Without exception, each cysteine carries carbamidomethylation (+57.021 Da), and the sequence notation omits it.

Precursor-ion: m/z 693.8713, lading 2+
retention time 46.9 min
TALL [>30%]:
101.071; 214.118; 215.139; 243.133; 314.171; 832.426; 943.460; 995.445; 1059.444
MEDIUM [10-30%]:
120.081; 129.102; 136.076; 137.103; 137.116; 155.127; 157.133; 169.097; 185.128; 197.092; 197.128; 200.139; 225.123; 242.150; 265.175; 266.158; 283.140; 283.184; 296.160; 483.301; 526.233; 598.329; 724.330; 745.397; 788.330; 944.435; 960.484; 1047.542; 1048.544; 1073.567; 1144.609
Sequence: ELALQSFDTVQK[Label:13C(6)15N(2)]
ID confidence: very strong
Alternative assignments: none in contention
Explained intensity: 60%; Cleavages seen: 9 of 11; Protein: ATP-dependent DNA helicase DDX31 (DDX31, Q9H8H2); Position in protein: 316-327; Taxon: Homo sapiens
Identified fragments:
ion	m/z
y1	155.127
y2	283.184
y4	483.301
y5	598.329
y6	745.397
y7	832.426
y8	960.484
y9	1073.567
y10	1144.609
b2	243.133
b3	314.171
y1-H2O	137.116
y2-H2O	265.175
y2-NH3	266.158
y8-NH3	943.460
b2-H2O	225.123
b3-H2O	296.160
a2	215.139
LA-CO internal	157.133
LA internal	185.128
LQ internal	242.150
immonium Q	101.071
immonium F	120.081

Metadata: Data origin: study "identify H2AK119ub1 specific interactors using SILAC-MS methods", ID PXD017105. Sample origin: Homo sapiens. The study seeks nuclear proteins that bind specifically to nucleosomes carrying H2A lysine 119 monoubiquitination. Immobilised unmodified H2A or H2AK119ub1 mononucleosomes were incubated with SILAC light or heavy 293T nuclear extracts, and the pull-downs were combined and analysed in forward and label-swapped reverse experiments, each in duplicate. Conditions of this sample: strain: HEK293T; material: nuclear extract pull-down; extract: mononucleosome pull-down, in-gel digest; bait: H2AK119ub1 mononucleosome and unmodified H2A mononucleosome mixed. The protein sample was treated with trypsin for digestion. Instrument and fragmentation method: Q Exactive, HCD.